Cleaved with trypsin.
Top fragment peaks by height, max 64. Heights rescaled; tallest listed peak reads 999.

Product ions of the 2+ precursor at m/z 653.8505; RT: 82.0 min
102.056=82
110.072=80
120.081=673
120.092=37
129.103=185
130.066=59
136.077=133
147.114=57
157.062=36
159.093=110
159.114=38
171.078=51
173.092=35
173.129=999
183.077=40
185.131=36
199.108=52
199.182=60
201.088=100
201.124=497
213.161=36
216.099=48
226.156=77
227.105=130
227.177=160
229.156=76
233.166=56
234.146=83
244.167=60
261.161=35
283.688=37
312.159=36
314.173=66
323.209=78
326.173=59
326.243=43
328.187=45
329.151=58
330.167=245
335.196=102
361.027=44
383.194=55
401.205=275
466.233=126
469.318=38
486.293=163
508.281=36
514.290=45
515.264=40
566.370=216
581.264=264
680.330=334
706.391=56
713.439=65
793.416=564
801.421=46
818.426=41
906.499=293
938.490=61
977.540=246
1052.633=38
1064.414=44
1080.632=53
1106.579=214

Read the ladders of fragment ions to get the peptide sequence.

The precursor sits at m/z 653.8505 with charge 2+, so the neutral mass is 1305.686 Da.

y ions, from the C-terminus, starting at water plus a proton (19.018):
y1 147.114: +128.096 = K
y2 234.146: +87.032 = S
y3 335.196: +101.050 = T
y4 466.233: +131.037 = M
y5 581.264: +115.031 = D
y6 680.330: +99.066 = V
y7 793.416: +113.086 = L/I
y8 906.499: +113.083 = L/I
y9 977.540: +71.041 = A
y10 1106.579: +129.039 = E
Subtracting the last y ion from MH+: 200.11 = perhaps L/I + S, or T + V (order unknown)

b series | from N-terminus | start H+ (1.007):
b2 201.124: +200.117 = perhaps L/I + S, or T + V (order unknown)
b3 330.167: +129.043 = E
b4 401.205: +71.038 = A
b5 514.290: +113.085 = L/I

Partial sequence: <200.117>EALLVDMTSK. L is written for L/I.

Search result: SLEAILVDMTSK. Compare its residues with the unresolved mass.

The gap of 200.117 is SL, calculated 200.116.
Calculated mass 1305.685 Da; observed 1305.686 Da.

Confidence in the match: near certain
Fragment annotation: a2 173.129, y7 793.416, b2 201.124, y6 680.330, y8 906.499, b4 401.205, y5 581.264, y9 977.540, b3 330.167, y10 1106.579, y1-H2O 129.103, a5 486.293, int IL 227.177, y4 466.233, y3 335.196, int EA 201.088, y2 234.146, E immonium 102.056, int LEA 314.173, int IL-CO 199.182, y1 147.114, b4-H2O 383.194, b5 514.290, int LVD 328.187, int ILV 326.243, int EA-H2O 183.077, int LV 213.161, b3-H2O 312.159, int AI 185.131, int EA-CO 173.092